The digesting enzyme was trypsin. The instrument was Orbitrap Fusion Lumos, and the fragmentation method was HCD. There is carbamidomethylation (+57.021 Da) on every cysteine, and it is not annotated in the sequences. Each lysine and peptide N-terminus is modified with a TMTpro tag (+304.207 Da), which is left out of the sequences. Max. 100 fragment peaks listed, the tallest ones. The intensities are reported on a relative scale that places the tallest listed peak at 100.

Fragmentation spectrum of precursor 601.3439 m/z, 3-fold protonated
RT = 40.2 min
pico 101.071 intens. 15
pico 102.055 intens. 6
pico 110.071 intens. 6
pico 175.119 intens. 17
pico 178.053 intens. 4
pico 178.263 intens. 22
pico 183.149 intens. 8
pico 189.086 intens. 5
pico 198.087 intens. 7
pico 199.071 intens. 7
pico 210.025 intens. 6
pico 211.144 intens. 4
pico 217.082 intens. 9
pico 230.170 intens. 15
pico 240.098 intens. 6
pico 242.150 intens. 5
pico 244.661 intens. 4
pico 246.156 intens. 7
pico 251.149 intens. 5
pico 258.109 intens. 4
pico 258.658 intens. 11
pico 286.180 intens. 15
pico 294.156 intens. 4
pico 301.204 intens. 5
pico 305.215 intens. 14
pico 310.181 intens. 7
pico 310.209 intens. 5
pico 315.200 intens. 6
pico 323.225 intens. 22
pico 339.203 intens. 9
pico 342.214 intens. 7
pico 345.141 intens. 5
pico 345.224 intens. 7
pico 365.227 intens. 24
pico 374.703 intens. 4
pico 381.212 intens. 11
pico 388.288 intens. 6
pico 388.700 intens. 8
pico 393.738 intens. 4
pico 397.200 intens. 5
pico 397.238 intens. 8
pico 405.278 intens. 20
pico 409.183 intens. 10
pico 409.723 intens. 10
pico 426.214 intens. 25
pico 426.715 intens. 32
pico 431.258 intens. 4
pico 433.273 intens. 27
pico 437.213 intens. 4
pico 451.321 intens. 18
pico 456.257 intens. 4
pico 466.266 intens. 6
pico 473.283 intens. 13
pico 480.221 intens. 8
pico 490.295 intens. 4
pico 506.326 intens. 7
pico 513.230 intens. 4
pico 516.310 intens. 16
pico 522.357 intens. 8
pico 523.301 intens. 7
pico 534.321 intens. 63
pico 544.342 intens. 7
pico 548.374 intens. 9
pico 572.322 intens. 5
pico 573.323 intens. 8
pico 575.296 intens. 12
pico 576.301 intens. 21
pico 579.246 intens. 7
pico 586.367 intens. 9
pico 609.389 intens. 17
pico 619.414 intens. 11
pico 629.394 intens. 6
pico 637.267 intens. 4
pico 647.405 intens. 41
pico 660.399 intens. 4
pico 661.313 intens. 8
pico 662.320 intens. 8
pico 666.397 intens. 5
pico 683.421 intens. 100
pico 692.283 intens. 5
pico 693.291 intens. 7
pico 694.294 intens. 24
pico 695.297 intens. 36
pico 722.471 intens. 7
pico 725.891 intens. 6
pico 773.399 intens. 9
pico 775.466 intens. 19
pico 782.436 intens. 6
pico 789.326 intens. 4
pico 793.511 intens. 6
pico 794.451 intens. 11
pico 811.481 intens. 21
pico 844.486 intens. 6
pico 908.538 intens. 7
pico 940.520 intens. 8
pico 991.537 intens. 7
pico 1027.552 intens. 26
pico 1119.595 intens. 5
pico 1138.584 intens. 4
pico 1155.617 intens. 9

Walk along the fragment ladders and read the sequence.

Converting the precursor at m/z 601.3439 (3+) to neutral mass gives 1801.010 Da.

The y ions, taken from the C-terminus, build up from water plus a proton (19.018):
y1 175.119: +156.101 = R
y2 246.156: +71.037 = A
y3 345.224: +99.068 = V
y4 473.283: +128.059 = Q
y5 586.367: +113.084 = L/I
y6 683.421: +97.054 = P
y7 811.481: +128.060 = Q
y8 940.520: +129.039 = E
y9 1027.552: +87.032 = S
y10 1155.617: +128.065 = Q
Remaining mass between the last y ion and MH+: 646.40 = a gap consistent with R + W, after taking off the terminal +304.21

b series from the N-terminal end, starting value H+ (1.007):
b1 433.273: +432.266 = Q with the terminal +304.21
b2 534.321: +101.048 = T
b3 647.405: +113.084 = L/I
b4 775.466: +128.061 = Q
b6 991.537: +216.071 = a gap consistent with D + T, or E + S
b7 1119.595: +128.058 = Q

The spectrum is assigned to QTLQSEQPLQVAR, calculated mass 1801.002 Da. The steps do not tell L from I, so the letters chosen there are not shown by the ladders.

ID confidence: 99%
Explained peaks: immonium Q at 101.071, immonium E at 102.055, y1 at 175.119, int(PL-CO) at 183.149, int(SE-CO) at 189.086, int(SE-H2O) at 199.071, int(PL) at 211.144, int(SE) at 217.082, int(EQ-H2O) at 240.098, int(LQ) at 242.150, y2 at 246.156, int(EQ) at 258.109, cleaved tag at 305.215, int(QPL) at 339.203, y6 2+ at 342.214, int(QSE) at 345.141, y3 at 345.224, a1 at 405.278, b1 at 433.273, y4-NH3 at 456.257, y4 at 473.283, a2 at 506.326, b2-H2O at 516.310, b2 at 534.321, y5 at 586.367, a3 at 619.414, b3-H2O at 629.394, b3 at 647.405, y6-NH3 at 666.397, y6 at 683.421, b4 at 775.466, y7-NH3 at 794.451, y7 at 811.481, b5-H2O at 844.486, y8 at 940.520, b6 at 991.537, y9 at 1027.552, b7 at 1119.595, y10-NH3 at 1138.584, y10 at 1155.617